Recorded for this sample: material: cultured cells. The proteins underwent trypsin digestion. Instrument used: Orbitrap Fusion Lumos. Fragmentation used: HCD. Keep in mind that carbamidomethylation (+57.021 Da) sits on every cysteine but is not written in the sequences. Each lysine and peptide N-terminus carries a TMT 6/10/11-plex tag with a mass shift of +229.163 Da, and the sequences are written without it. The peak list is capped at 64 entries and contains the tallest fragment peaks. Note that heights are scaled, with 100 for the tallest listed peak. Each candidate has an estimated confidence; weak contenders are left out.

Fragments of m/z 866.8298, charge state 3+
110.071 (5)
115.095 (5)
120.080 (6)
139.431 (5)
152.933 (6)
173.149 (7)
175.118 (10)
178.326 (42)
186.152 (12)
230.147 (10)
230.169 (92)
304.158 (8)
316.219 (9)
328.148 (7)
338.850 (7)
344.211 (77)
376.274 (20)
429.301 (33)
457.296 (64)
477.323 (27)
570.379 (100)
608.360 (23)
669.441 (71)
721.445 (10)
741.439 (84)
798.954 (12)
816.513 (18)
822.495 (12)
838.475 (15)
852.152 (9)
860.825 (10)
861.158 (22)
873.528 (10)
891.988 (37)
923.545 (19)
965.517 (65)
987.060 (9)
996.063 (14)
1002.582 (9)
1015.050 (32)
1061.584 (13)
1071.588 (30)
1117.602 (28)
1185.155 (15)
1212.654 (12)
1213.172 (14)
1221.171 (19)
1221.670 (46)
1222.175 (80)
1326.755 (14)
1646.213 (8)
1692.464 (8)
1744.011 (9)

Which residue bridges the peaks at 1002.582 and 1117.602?
The residue matching the gap of 115.020 is aspartate (D), residue mass 115.027.

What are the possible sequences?
NILVFGEDGSGKTTLMTK
Match confidence: 0.99
Next best: none close

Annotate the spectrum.
F immonium (120.080); tag ion (230.169); a1 (316.219); b1 (344.211); y1 (376.274); a2 (429.301); b2 (457.296); y2 (477.323); b3 (570.379); y3 (608.360); b4 (669.441); y4 (721.445); y10++ (741.439); y11++ (798.954); b5 (816.513); y5 (822.495); b12++ (838.475); precursor-H2O+++ (860.825); precursor-NH3+++ (861.158); b6 (873.528); y13++ (891.988); y6 (923.545); y14++ (965.517); b15-H2O++ (987.060); b15++ (996.063); b7 (1002.582); y15++ (1015.050); b16++ (1061.584); y16++ (1071.588); b8 (1117.602)

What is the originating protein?
Cytoplasmic dynein 1 light intermediate chain 2 (DYNC1LI2, O43237), residues 56 to 73.

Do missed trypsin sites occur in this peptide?
Uncut after K12; total 1.

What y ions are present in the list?
y1, y2, y3, y4, y5, y6, y10, y11, y13, y14, y15 and y16.

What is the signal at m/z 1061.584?
The m/z 1061.584 peak is b16++, meaning the first 16 residues (NILVFGEDGSGKTTLM), charge 2+.